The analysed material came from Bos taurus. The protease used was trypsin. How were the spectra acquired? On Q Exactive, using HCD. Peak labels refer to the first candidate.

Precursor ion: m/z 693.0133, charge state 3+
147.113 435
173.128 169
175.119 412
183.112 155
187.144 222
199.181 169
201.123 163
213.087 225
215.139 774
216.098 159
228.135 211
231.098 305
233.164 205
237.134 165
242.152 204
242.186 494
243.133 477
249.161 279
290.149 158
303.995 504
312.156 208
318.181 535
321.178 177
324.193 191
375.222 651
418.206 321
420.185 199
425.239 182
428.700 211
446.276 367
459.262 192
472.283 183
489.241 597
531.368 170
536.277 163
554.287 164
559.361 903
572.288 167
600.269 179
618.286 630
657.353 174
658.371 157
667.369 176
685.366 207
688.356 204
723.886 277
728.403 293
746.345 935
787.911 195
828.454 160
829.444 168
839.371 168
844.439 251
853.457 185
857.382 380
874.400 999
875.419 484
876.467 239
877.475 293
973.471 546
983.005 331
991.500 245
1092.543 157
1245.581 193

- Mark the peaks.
  y1 175.119 | y2 290.149 | y3 418.206 | y4 489.241 | y5 618.286 | y6 746.345 | y7 874.400 | y8 973.471 | y11 1245.581 | b2 243.133 | b5 572.288 | b6 685.366 | y5-18 600.269 | y7-17 857.382 | y7-18^2+ 428.700 | b3-18 324.193 | b4-18 425.239 | b5-18 554.287 | b6-18 667.369 | a2 215.139 | internal VT-28 173.128 | internal VT-18 183.112 | internal VT 201.123 | internal TE-18 213.087 | internal SQ 216.098 | internal QV 228.135 | internal TE 231.098 | internal LFG 318.181 | internal FGSQ 420.185

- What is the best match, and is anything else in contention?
  ELVTELFGSQVQQEAQDR (prob. 99%)

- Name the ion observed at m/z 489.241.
  m/z 489.241 represents y4, namely the last 4 residues (AQDR), charge 1+.